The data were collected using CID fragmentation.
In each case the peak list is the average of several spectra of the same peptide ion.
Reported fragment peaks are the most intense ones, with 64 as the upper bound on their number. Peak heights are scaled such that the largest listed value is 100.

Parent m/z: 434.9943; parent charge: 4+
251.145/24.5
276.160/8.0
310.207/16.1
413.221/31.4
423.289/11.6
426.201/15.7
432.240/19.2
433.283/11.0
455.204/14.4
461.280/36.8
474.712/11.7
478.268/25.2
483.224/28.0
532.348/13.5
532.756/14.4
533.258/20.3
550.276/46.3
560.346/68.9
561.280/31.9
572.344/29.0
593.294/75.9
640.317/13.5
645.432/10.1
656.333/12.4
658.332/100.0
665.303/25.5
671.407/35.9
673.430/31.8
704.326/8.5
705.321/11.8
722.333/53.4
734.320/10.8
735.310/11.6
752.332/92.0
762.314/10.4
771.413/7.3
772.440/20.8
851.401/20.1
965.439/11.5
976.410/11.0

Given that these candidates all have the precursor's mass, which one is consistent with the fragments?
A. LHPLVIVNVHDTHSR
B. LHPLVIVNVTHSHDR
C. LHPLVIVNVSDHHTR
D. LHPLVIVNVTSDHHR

C fits best. Matched ions (b and y): 10 for A, 10 for B, 14 for C and 10 for D.

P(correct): 99%
Annotated peaks: {"y6": 752.332, "b5": 560.346, "y4": 550.276, "b4": 461.280, "b6": 673.430, "y3": 413.221, "y8++": 483.224, "y5": 665.303, "b2": 251.145, "y7": 851.401, "PLV internal": 310.207, "y7++": 426.201, "y9++": 532.756, "a5": 532.348, "y8-NH3++": 474.712, "y6-NH3": 735.310, "PLVI internal": 423.289, "y8": 965.439, "a4": 433.283, "y6-H2O": 734.320, "a6": 645.432, "y2": 276.160}